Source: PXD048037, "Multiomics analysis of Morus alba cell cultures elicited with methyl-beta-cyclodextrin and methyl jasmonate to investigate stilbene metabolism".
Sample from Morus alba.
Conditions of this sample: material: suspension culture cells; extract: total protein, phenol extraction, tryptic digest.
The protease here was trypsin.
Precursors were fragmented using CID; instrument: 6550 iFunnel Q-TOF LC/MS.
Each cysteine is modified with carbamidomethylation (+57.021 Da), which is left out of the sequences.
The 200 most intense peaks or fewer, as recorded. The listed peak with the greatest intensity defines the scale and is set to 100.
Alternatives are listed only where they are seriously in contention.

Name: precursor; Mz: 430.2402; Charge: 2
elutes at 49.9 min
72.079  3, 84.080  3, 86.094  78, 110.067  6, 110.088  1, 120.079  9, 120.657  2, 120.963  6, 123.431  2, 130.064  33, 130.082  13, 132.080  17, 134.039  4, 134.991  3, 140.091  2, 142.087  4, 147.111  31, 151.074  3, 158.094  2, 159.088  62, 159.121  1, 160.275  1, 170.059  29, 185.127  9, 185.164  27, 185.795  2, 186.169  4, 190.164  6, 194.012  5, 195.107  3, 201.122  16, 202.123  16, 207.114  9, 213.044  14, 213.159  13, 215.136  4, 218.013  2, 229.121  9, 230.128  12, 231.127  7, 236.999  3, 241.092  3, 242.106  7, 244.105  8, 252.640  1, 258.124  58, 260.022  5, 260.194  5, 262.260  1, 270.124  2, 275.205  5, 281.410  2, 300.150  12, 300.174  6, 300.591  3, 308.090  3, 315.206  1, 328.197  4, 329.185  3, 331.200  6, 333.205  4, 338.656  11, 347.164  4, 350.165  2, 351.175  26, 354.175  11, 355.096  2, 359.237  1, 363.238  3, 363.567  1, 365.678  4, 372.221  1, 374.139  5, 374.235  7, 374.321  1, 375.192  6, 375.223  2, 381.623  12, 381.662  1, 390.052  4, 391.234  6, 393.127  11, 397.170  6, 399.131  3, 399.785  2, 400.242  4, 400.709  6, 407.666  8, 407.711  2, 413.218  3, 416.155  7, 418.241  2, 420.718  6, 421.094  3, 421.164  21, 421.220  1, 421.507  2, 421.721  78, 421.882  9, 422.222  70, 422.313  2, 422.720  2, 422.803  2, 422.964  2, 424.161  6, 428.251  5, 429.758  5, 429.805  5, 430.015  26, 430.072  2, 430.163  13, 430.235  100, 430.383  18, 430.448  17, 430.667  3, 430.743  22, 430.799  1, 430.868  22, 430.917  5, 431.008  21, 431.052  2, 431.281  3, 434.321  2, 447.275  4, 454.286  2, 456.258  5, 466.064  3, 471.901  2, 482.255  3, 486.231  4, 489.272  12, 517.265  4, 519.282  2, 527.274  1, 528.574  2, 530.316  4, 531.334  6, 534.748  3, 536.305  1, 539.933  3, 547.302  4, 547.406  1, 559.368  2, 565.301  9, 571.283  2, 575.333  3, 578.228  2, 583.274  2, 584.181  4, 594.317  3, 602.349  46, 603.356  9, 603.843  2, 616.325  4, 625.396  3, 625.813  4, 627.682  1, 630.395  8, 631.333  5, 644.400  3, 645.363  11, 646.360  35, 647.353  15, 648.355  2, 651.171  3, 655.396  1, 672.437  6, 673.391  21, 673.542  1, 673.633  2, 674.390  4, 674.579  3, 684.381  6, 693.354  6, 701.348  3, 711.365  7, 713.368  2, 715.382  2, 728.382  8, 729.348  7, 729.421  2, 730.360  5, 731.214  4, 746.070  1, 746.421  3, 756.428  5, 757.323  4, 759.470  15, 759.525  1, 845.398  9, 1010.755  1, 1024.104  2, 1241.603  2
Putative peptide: WALDNLK (very strong)
Mods: none | Formula: C40H62N10O11 | Precursor mass error: +6.8 ppm | Intensity explained: 37% | Cleavages seen: 6 of 6 | Protein: Universal stress protein A-like protein (L484_007710, W9SLX9) | Precursor neutral mass: 858.466 Da | Order not fixed by the main ion series: none
Assignments: 84.080 [imm K-17], 86.094 [imm L/I], 147.111 [y1], 159.088 [imm W], 230.128 [a2], 258.124 [b2], 260.194 [y2], 328.197 [y6-18^2+], 374.235 [y3], 421.721 [parent-17^2+], 422.222 [parent-17^2+ M+1], 422.720 [parent-17^2+ M+2], 430.235 [parent^2+], 486.231 [b4], 489.272 [y4], 602.349 [y5], 603.356 [y5 M+1], 673.391 [y6], 674.390 [y6 M+1], 713.368 [b6]